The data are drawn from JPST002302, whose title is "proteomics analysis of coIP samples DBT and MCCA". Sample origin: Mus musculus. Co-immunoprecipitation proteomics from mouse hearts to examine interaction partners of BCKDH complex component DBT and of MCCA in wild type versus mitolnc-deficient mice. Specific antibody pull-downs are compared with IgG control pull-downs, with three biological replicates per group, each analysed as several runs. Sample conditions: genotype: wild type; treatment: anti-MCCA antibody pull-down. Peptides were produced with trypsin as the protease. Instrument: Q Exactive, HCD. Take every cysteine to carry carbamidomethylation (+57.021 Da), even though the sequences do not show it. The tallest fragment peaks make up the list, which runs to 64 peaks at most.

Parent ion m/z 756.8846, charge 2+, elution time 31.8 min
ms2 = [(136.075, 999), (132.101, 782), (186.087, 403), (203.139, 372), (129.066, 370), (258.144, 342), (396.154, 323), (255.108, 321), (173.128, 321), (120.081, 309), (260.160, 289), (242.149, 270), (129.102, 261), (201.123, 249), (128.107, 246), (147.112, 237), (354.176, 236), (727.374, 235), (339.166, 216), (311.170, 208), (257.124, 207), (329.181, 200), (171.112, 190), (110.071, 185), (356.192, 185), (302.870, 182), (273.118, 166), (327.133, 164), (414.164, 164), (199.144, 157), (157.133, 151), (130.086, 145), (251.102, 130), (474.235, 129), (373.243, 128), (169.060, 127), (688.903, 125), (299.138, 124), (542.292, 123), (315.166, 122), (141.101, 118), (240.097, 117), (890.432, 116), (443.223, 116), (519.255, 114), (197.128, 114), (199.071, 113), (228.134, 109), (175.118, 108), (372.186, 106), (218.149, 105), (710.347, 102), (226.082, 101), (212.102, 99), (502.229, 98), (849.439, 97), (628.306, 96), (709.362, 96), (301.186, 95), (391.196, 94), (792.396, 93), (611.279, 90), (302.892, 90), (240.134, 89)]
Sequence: GQSVQQVYYSIGAL - near certain, 99%
Elemental formula: C68H105N17O22
Monoisotopic mass: 1511.7620 Da
Precursor error: -4.9 ppm
Matched intensity: 53%
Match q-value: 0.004
Source protein: Myosin-6 (Myh6, Q02566)
Protein's organism: Mus musculus
Precursor neutral mass: 1511.755 Da
Peptide ends: one end was not made by the enzyme
Annotated peaks: 132.101 [y_1]; 203.139 [y_2]; 260.160 [y_3]; 373.243 [y_4]; 186.087 [b_2]; 273.118 [b_3]; 372.186 [b_4]; 628.306 [b_6]; 727.374 [b_7]; 890.432 [b_8]; 242.149 [y_3-H2O]; 169.060 [b_2-NH3]; 255.108 [b_3-H2O]; 354.176 [b_4-H2O]; 611.279 [b_6-NH3]; 709.362 [b_7-H2O]; 710.347 [b_7-NH3]; 240.134 [int. SIG-H2O]; 258.144 [int. SIG]; 315.166 [int. QSV]; 329.181 [int. SIGA]; 356.192 [int. VQQ]; 391.196 [int. QVY]; 396.154 [int. YYS-H2O]; 414.164 [int. YYS]; 443.223 [int. QSVQ]; 519.255 [int. QQVY]; 136.075 [imm(Y)]